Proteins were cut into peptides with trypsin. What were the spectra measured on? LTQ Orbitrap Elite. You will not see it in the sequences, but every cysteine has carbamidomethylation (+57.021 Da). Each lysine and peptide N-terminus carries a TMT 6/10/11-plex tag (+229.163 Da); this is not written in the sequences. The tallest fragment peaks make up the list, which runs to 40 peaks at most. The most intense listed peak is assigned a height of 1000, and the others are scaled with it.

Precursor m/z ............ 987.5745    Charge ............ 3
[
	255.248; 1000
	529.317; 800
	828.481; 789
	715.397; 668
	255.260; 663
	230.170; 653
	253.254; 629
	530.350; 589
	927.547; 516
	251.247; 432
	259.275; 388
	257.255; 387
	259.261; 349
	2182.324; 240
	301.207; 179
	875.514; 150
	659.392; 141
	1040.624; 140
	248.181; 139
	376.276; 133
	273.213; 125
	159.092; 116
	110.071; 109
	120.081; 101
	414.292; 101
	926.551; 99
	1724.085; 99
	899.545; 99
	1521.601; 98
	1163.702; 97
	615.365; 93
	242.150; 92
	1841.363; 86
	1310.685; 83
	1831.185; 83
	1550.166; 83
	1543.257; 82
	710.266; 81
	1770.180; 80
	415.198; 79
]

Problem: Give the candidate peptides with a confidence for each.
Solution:
* ALDWLVLQQTEIGTFKEPGK, probability 99%

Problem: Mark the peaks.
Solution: 376.28 is y(1); 530.35 is y(3); 659.39 is y(4); 301.21 is b(1); 414.29 is b(2); 529.32 is b(3); 715.40 is b(4); 828.48 is b(5); 927.55 is b(6); 1040.62 is b(7); 273.21 is a(1); 242.15 is int LQ; 415.20 is int LDW; 120.08 is imm(F); 159.09 is imm(W); 230.17 is tag ion

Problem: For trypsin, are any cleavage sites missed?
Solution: Cleavage was missed after K16, for a total of 1.

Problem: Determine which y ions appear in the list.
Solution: y1, y3 and y4.

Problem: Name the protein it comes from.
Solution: CD109 antigen (MGAL_10B025419, A0A8B6DG16), residues 1073 to 1092.

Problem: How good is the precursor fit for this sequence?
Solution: Theoretical m/z 987.5737; mass error +0.9 ppm.